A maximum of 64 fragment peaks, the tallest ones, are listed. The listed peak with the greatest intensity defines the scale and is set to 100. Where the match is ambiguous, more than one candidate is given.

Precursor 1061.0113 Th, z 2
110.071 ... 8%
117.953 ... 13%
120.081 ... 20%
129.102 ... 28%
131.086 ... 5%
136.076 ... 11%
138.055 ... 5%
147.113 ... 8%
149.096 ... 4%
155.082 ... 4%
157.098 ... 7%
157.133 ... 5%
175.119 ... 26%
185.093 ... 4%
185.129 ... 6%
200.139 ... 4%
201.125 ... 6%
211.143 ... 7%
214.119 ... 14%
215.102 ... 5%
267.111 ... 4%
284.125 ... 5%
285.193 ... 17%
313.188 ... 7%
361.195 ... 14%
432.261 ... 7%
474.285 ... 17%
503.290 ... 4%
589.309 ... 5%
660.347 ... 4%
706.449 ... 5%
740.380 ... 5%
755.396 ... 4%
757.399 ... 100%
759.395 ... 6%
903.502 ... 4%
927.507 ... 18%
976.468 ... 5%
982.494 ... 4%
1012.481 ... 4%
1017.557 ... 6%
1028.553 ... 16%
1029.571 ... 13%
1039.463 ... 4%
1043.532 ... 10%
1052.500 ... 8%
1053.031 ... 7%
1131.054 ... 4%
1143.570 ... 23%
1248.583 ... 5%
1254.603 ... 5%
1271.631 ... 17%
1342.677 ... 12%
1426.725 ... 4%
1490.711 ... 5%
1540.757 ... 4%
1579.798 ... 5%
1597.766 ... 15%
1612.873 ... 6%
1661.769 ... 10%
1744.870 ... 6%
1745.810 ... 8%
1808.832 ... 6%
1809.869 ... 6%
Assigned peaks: [(757.399, "y(6)"), (129.102, "a(2)"), (175.119, "y(1)"), (1143.570, "y(10)"), (120.081, "imm. F"), (927.507, "y(8)"), (1271.631, "y(11)"), (285.193, "a(4)"), (474.285, "y(3)"), (1028.553, "y(9)"), (1597.766, "y(15)-CH4SO"), (214.119, "b(3)"), (361.195, "y(2)"), (1342.677, "y(12)"), (1661.769, "y(15)"), (1052.500, "precursor-NH3 2+"), (313.188, "b(4)"), (157.098, "b(2)"), (211.143, "internal IP"), (1808.832, "y(16)"), (1254.603, "y(11)-NH3"), (589.309, "y(4)"), (284.125, "internal PAD"), (740.380, "y(6)-NH3"), (660.347, "y(5)")]
Top candidate: GVGVFGDM(ox)AQDTGIPADIWR (99%)
PTMs: oxidation on M8
Calculated monoisotopic mass: 2119.9997 Da
Mass error: +3.9 ppm
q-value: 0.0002
Organism: Homo sapiens
Observed mass: 2120.008 Da

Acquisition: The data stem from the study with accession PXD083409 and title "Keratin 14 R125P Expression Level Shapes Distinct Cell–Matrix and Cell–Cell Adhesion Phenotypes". Organism of origin: Homo sapiens. Recorded for this sample: material: integrin adhesion complexes from keratinocytes; time: 72 h culture; extract: DTBP-crosslinked integrin adhesion complex isolation, in-gel trypsin digestion. The proteins were cleaved with trypsin. Spectra from Q Exactive HF.